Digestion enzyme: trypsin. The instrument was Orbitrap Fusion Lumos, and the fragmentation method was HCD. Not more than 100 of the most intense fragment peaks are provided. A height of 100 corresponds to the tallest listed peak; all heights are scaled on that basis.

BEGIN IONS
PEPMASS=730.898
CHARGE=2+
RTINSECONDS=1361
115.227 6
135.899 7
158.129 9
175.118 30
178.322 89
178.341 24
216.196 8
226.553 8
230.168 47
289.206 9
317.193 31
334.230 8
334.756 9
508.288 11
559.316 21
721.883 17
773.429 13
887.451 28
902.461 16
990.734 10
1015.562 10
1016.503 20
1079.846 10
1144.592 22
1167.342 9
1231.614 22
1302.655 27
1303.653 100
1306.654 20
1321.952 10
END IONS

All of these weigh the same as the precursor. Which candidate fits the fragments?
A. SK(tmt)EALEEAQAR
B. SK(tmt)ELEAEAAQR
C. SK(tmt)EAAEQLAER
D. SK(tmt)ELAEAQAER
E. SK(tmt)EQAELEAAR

E

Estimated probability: 0.99
Assignments: y1 = 175.118, y3 = 317.193, y5 = 559.316, y8 = 887.451, y9 = 1016.503, b5 = 773.429, b6 = 902.461, b7 = 1015.562, b7^2 = 508.288, b8 = 1144.592, prec-H2O^2 = 721.883, whole tag = 230.168